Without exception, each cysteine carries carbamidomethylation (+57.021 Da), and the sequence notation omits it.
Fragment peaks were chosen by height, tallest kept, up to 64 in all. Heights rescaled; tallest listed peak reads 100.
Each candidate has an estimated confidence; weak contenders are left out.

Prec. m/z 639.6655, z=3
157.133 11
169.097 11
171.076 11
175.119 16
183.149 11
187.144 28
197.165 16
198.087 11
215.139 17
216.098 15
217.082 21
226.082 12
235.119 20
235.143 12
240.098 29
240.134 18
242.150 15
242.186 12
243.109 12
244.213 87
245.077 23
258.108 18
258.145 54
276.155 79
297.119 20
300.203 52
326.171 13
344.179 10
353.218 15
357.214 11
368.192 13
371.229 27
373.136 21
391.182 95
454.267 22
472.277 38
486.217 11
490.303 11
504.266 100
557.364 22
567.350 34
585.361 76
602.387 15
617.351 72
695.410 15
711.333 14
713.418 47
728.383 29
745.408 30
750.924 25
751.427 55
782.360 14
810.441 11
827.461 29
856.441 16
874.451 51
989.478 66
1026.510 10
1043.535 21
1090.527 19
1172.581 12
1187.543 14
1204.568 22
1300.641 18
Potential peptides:
  KLETIQNTDEQIIDEK: confident
Share of listed intensity explained: 75%; Bonds covered: 13 of 15; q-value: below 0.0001; Source protein: Rab family GTPase (EHI_059670, B1N3J0); Residues: 20-35; Precursor neutral mass: 1915.975 Da
Assigned peaks:
157.133 11 unassigned
169.097 11 unassigned
171.076 11 unassigned
175.119 16 unassigned
183.149 11 unassigned
187.144 28 internal-TI-CO
197.165 16 unassigned
198.087 11 internal-NT-H2O
215.139 17 internal-TI
216.098 15 internal-NT
217.082 21 internal-TD
226.082 12 unassigned
235.119 20 unassigned
235.143 12 unassigned
240.098 29 internal-EQ-H2O
240.134 18 unassigned
242.150 15 internal-IQ
242.186 12 b2
243.109 12 internal-QN
244.213 87 unassigned
245.077 23 internal-DE
258.108 18 internal-EQ
258.145 54 y2-H2O
276.155 79 y2
297.119 20 unassigned
300.203 52 unassigned
326.171 13 internal-LET-H2O
344.179 10 internal-LET
353.218 15 b3-H2O
357.214 11 b6 2+
368.192 13 unassigned
371.229 27 b3
373.136 21 internal-DEQ
391.182 95 y3
454.267 22 b4-H2O
472.277 38 b4
486.217 11 internal-DEQI
490.303 11 unassigned
504.266 100 y4
557.364 22 a5
567.350 34 b5-H2O
585.361 76 b5
602.387 15 unassigned
617.351 72 y5
695.410 15 b6-H2O
711.333 14 unassigned
713.418 47 b6
728.383 29 y6-NH3
745.408 30 y6
750.924 25 unassigned
751.427 55 unassigned
782.360 14 unassigned
810.441 11 b7-NH3
827.461 29 b7
856.441 16 y7-H2O
874.451 51 y7
989.478 66 y8
1026.510 10 b9-NH3
1043.535 21 b9
1090.527 19 y9
1172.581 12 b10
1187.543 14 y10-NH3
1204.568 22 y10
1300.641 18 b11

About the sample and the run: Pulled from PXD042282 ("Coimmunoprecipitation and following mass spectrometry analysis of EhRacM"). Organism of origin: Entamoeba histolytica HM-1:IMSS. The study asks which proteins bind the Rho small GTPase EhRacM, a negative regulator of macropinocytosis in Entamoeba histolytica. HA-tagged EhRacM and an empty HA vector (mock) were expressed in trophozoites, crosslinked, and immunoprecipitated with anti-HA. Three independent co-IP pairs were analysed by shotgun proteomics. Proteins were proteolysed with trypsin. The data come from Orbitrap Fusion Lumos.